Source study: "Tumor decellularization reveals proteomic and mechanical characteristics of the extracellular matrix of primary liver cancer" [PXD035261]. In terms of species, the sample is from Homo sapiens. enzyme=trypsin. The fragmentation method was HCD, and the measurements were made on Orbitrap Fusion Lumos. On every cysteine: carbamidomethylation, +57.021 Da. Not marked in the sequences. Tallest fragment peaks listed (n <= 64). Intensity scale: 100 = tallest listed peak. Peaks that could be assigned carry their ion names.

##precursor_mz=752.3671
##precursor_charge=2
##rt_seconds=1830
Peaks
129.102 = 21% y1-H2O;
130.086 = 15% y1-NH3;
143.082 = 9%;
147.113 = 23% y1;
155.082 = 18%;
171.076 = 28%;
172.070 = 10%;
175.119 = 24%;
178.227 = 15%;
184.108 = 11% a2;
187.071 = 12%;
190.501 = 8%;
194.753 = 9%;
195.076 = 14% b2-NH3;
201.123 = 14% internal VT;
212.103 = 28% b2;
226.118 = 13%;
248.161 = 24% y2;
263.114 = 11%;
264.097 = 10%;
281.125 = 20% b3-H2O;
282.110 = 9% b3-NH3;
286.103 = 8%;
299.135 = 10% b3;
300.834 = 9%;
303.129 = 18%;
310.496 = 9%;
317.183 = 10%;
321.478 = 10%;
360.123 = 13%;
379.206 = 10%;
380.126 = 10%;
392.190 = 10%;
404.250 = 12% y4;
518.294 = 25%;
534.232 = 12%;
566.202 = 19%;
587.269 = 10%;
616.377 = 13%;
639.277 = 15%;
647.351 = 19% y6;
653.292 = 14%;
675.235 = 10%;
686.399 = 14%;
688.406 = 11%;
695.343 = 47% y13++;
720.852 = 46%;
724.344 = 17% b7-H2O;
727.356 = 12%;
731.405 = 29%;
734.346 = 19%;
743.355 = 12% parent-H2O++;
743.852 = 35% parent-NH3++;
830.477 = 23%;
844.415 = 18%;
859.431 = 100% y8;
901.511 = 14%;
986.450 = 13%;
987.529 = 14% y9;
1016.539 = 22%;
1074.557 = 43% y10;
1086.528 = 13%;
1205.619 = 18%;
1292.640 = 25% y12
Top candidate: NPSMSKPDGWGVTK
How sure: 99%
Close rivals: none
Formula: C65H102N18O21S
Precursor error: +0.6 ppm
Bond coverage: 10 of 13
Measured neutral mass: 1502.720 Da
Order not fixed by the main ion series: P7-D8, G9-W10, G11-V12